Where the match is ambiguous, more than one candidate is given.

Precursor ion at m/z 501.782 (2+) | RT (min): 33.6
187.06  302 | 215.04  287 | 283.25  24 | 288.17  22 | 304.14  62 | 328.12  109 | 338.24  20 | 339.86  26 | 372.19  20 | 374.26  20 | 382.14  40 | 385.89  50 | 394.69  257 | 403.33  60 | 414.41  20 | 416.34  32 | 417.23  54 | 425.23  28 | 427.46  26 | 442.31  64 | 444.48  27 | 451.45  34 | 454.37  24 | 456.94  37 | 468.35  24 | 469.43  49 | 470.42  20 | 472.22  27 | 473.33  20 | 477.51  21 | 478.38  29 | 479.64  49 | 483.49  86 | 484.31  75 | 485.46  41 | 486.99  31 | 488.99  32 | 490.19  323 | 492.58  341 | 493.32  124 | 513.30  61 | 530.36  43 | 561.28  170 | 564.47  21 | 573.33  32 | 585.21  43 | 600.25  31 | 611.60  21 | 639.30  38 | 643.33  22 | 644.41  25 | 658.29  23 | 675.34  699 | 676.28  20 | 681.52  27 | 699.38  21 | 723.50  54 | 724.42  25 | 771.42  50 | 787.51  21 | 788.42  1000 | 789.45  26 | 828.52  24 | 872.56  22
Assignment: TLINASVER
Probability correct: 99%
PTMs: none | Calculated monoisotopic mass: 1001.5506 Da | Cleavages seen: 7 of 8
Ions assigned:
187.06  302 (a2) | 215.04  287 (b2) | 283.25  24 (none) | 288.17  22 (none) | 304.14  62 (y2) | 328.12  109 (b3) | 338.24  20 (none) | 339.86  26 (none) | 372.19  20 (none) | 374.26  20 (none) | 382.14  40 (none) | 385.89  50 (none) | 394.69  257 (y7^2) | 403.33  60 (y3) | 414.41  20 (none) | 416.34  32 (none) | 417.23  54 (none) | 425.23  28 (b4-NH3) | 427.46  26 (none) | 442.31  64 (b4) | 444.48  27 (none) | 451.45  34 (none) | 454.37  24 (none) | 456.94  37 (none) | 468.35  24 (none) | 469.43  49 (none) | 470.42  20 (none) | 472.22  27 (y4-H2O) | 473.33  20 (none) | 477.51  21 (none) | 478.38  29 (none) | 479.64  49 (none) | 483.49  86 (none) | 484.31  75 (none) | 485.46  41 (none) | 486.99  31 (none) | 488.99  32 (none) | 490.19  323 (y4) | 492.58  341 (precursor-H2O^2) | 493.32  124 (none) | 513.30  61 (b5) | 530.36  43 (none) | 561.28  170 (y5) | 564.47  21 (none) | 573.33  32 (none) | 585.21  43 (none) | 600.25  31 (b6) | 611.60  21 (none) | 639.30  38 (none) | 643.33  22 (none) | 644.41  25 (none) | 658.29  23 (y6-NH3) | 675.34  699 (y6) | 676.28  20 (y6 13C) | 681.52  27 (none) | 699.38  21 (b7) | 723.50  54 (none) | 724.42  25 (none) | 771.42  50 (y7-NH3) | 787.51  21 (none) | 788.42  1000 (y7) | 789.45  26 (y7 13C) | 828.52  24 (b8) | 872.56  22 (none)

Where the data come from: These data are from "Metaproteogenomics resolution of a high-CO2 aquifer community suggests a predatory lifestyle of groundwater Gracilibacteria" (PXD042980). Sample conditions: organism: groundwater microbial community; material: filtered groundwater biomass; setting: high-CO2 cold-water geyser groundwater; extract: SDS protein extract, in-gel tryptic digest. Cleaved with trypsin. These are CID spectra acquired on LTQ Orbitrap Elite. Fragment masses are of low resolution, good to about 0.5 m/z.